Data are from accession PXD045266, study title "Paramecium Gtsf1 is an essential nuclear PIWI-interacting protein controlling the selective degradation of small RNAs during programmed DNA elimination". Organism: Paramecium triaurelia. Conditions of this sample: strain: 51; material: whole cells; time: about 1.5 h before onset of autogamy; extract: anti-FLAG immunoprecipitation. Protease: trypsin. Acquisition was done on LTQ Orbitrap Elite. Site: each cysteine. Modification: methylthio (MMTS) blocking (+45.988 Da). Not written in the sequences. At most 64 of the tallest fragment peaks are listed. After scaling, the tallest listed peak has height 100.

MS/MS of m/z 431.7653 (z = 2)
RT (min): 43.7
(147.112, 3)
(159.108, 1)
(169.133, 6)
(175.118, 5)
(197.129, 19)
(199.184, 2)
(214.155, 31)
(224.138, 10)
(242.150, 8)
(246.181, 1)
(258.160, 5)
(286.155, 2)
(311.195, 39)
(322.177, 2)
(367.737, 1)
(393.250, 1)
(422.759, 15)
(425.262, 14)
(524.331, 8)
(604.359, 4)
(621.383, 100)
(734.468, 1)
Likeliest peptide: QLPVIHR
Confidence in the match: 99%
Lower-ranked matches: none
Molecular formula: C39H67N13O9
Calculated mass: 861.5185 Da
Share of listed intensity explained: 95%
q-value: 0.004
Assigned peaks:
y5: 621.38
y5^2: 311.20
a2: 214.16
internal-PV: 197.13
p-18^2: 422.76
y3: 425.26
b2-18: 224.14
y4: 524.33
b2: 242.15
internal-PV-28: 169.13
y1: 175.12
y5-17: 604.36
b3-17: 322.18
y6: 734.47
y6^2: 367.74